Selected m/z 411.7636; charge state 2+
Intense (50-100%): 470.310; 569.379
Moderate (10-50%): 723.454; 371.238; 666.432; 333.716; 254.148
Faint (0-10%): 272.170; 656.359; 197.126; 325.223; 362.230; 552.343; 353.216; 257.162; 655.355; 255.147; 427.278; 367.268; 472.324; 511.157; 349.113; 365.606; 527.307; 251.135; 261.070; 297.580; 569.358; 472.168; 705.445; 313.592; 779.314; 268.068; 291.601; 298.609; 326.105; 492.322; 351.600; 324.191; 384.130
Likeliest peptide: VGPVVVPR (prob. 99%)
Mods: none
Theoretical neutral mass: 821.5123 Da
Intensity explained: 79%
Source protein: Alpha-2-HS-glycoprotein (Ahsg, P29699)
Observed mass: 821.513 Da
Assigned peaks: 470.31 (y4) | 569.38 (y5) | 723.45 (y7) | 371.24 (y3) | 666.43 (y6) | 333.72 (y6++) | 254.15 (b3) | 272.17 (y2) | 325.22 (a4) | 362.23 (y7++) | 552.34 (y5-NH3) | 353.22 (b4) | 255.15 (y2-NH3)

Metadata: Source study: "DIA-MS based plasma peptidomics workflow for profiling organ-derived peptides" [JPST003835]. The sample was sourced from Mus musculus. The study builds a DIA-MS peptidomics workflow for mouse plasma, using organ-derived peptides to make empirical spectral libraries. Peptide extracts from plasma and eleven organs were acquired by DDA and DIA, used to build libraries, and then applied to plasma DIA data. Experimental condition: material: plasma; extract: endogenous peptide extract. Protease digestion: not performed. Instrument used: timsTOF HT.